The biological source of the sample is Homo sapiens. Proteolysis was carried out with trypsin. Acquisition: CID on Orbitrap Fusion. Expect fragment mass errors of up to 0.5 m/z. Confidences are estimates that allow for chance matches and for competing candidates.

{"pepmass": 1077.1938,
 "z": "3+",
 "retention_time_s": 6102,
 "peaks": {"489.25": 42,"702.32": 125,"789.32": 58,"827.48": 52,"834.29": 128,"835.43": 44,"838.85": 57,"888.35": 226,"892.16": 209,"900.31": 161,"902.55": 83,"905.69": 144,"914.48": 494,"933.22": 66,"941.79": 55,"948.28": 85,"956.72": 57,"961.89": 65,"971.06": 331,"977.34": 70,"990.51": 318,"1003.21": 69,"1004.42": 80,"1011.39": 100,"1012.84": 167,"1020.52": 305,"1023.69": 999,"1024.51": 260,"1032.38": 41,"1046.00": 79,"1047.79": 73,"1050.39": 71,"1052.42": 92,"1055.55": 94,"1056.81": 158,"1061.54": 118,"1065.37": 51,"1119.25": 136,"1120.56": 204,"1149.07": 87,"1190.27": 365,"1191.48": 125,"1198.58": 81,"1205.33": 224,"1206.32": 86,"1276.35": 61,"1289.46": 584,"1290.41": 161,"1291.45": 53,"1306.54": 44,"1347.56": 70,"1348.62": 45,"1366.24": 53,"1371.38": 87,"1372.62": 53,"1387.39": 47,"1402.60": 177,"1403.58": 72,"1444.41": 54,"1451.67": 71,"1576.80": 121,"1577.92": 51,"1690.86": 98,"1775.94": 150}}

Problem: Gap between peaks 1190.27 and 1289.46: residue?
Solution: Gap of 99.19 observed, consistent with residue mass 99.07 for valine (V).

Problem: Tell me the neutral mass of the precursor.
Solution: By the relation M = (m/z − 1.00728) × 3, M is 3228.560 Da.

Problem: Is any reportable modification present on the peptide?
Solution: The answer is yes: a TMT 6/10/11-plex tag on the N-terminus.

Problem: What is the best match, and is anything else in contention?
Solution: (+229.16)-LTEESLTSDAANDNHIVAEGVSEESLNR (firm, 99%)

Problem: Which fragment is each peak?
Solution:
ion	m/z
y(4)	489.25
y(7)	834.29
y(9)	990.51
y(10)	1119.25
y(11)	1190.27
y(12)	1289.46
y(13)	1402.60
y(15)^2	827.48
y(17)^2	941.79
y(18)^2	977.34
y(19)^2	1012.84
b(4)	702.32
b(5)	789.32
b(6)	902.55
b(9)	1205.33
b(10)	1276.35
b(11)	1347.56
b(13)	1576.80
b(14)	1690.86
b(15)^2	914.48
b(16)^2	971.06
b(17)^2	1020.52
b(19)^2	1120.56
b(20)^2	1149.07
b(21)^2	1198.58
b(23)^2	1306.54
b(24)^2	1371.38
y(20)-H2O^2	1061.54
b(16)-H2O^2	961.89
b(17)-H2O^2	1011.39
b(15)-H2O^2 or b(15)-NH3^2	905.69
y(19)-NH3^2 or y(19)-H2O^2	1004.42
y(7) M+1	835.43
b(9) M+1	1206.32
y(12) M+1	1290.41
b(11) M+1	1348.62
y(13) M+1	1403.58
b(13) M+1	1577.92